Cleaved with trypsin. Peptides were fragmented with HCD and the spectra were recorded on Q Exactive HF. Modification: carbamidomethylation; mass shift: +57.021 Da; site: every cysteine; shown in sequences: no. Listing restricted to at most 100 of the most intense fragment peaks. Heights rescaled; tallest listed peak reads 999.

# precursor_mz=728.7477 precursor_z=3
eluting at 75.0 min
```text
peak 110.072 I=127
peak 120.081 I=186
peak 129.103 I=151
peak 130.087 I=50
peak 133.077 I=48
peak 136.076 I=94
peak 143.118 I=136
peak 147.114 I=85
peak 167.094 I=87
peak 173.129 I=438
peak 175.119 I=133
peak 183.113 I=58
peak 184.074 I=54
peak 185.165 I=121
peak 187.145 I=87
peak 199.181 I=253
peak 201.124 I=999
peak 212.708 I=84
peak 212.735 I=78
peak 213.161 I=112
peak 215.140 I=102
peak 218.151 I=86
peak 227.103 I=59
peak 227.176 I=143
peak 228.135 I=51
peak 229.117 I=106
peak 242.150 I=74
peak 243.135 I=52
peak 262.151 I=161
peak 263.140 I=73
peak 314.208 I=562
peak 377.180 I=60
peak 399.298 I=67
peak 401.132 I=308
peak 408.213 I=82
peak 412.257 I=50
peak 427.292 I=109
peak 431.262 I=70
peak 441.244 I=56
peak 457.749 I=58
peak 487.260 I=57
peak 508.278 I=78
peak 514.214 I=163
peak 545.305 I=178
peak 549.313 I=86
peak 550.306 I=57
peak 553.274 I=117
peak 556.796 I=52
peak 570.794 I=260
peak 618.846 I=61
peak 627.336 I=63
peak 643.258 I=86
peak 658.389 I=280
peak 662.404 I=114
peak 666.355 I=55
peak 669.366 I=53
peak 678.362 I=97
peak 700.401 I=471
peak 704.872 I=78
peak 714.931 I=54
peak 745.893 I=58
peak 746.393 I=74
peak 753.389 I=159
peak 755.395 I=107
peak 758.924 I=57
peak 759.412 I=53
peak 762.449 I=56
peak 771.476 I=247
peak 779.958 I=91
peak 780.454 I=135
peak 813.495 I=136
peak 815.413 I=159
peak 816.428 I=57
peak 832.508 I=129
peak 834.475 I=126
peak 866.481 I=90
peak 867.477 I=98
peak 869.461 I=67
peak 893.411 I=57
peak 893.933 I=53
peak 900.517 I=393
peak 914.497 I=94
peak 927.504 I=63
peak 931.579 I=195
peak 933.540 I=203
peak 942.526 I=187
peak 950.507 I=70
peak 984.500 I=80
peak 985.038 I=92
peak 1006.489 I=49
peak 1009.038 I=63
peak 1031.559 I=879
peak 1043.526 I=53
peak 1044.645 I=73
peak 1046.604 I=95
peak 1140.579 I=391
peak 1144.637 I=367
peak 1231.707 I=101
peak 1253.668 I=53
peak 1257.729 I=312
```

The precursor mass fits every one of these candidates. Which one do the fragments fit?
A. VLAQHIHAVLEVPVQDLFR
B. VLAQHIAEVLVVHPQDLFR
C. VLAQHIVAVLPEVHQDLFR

Best fit: C

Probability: 0.99
Ions assigned: 175.119 [y1]; 550.306 [y4]; 678.362 [y5]; 815.413 [y6]; 408.213 [y6++]; 914.497 [y7]; 457.749 [y7++]; 1043.526 [y8]; 1140.579 [y9]; 570.794 [y9++]; 1253.668 [y10]; 627.336 [y10++]; 213.161 [b2]; 412.257 [b4]; 549.313 [b5]; 662.404 [b6]; 832.508 [b8]; 931.579 [b9]; 1044.645 [b10]; 942.526 [y16-NH3++]; 866.481 [b16-H2O++]; 185.165 [a2]; 110.072 [Imm-H]; 120.081 [Imm-F]
Likely co-fragmented peptide: TVLIMELINNVAK, 2+, precursor 729.43. Ions: 147.114 [y1]; 201.124 [b2]; 218.151 [y2]; 314.208 [b3]; 427.292 [b4]; 431.262 [y4]; 545.305 [y5]; 658.389 [y6]; 771.476 [y7]; 900.517 [y8]; 1031.559 [y9]; 1144.637 [y10]; 1257.729 [y11]